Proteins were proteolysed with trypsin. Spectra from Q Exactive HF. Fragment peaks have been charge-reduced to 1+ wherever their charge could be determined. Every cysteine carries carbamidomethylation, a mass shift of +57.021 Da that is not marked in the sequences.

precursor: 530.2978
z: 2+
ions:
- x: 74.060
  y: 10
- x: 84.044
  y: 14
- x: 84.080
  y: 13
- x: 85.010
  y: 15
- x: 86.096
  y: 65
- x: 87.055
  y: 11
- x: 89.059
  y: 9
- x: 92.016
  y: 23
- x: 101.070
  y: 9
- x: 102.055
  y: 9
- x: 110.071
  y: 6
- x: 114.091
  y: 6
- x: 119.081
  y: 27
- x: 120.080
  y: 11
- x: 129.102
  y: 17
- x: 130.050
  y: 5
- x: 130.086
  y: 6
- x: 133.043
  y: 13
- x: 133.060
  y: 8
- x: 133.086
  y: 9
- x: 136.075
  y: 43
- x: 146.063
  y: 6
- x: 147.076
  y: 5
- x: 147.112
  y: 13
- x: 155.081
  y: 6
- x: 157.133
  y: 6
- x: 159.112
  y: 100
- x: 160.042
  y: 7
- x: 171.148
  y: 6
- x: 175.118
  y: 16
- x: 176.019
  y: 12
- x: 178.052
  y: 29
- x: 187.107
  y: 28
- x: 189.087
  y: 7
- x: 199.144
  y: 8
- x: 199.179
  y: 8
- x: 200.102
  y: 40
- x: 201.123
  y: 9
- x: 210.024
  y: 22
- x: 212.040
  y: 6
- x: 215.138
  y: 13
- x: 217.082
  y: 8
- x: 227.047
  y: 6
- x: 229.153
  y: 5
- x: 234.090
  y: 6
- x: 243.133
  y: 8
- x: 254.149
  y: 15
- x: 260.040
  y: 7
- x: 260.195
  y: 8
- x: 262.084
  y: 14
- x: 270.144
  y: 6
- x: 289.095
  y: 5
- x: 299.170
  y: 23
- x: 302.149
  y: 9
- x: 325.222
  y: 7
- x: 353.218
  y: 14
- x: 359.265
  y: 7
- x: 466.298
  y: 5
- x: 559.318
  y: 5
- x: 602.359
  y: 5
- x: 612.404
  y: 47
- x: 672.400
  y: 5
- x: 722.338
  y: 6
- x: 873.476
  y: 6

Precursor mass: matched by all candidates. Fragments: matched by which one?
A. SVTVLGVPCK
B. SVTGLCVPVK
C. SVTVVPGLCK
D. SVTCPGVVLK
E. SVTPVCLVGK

Answer: D, SVTCPGVVLK. Ion matches (b and y): 3 for A, 3 for B, 3 for C, 6 for D and 3 for E.

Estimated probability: 99%
Fragment annotation:
147.112,y1
260.195,y2
359.265,y3
612.404,y6
873.476,y8
187.107,b2
129.102,y1-H2O
130.086,y1-NH3
270.144,b3-H2O
159.112,a2
254.149,int(PGV)
353.218,int(PGVV)
466.298,int(PGVVL)
74.060,imm. T
84.080,imm. K-NH3
86.096,imm. L/I
133.043,imm. C(cam)